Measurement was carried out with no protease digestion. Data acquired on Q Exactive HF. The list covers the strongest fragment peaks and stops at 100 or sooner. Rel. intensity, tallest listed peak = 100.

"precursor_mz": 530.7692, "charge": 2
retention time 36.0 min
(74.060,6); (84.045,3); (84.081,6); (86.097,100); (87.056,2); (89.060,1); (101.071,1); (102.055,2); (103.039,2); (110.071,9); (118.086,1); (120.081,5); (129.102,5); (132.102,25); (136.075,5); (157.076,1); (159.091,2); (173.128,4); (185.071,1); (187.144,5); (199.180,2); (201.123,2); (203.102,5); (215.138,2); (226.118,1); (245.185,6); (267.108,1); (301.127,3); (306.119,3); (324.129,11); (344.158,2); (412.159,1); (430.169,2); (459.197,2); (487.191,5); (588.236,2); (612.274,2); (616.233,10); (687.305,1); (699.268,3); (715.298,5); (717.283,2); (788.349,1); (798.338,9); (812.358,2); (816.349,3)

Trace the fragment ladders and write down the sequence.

Taking the precursor at m/z 530.7692 with its charge of 2+, we get a neutral mass of 1059.524 Da.

The b-ion series, read from the N-terminus, with a start of 1.007 (one proton):
b ion 324.129: +323.122 = a gap that could be H + W
b ion 487.191: +163.062 = Y
b ion 616.233: +129.042 = E
b ion 715.298: +99.065 = V
b ion 816.349: +101.051 = T
Gap between the last b ion and the whole peptide (MH+, less water): 226.17 = possibly L/I + L/I

Sequence with mass gaps: (323.122 Da)YEVT(226.17 Da).

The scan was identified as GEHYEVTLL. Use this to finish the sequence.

323.122 = GEH (calculated 323.123)
226.17 = LL (calculated 226.168)
The whole peptide comes to 1059.524 Da, against 1059.524 measured.

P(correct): 0.99
Peak annotations: y1 132.102 | y2 245.185 | b3 324.129 | b4 487.191 | b5 616.233 | b6 715.298 | b7 816.349 | b3-H2O 306.119 | b7-H2O 798.338 | a4 459.197 | a5 588.236 | a6 687.305 | a7 788.349 | int VT-CO 173.128 | int TL-CO 187.144 | int VT 201.123 | int TL 215.138 | int EH 267.108 | int HY 301.127 | int EHY-H2O 412.159 | int EHY 430.169 | imm. T 74.060 | imm. E-H2O 84.045 | imm. L/I 86.097 | imm. E 102.055 | imm. H 110.071 | imm. Y 136.075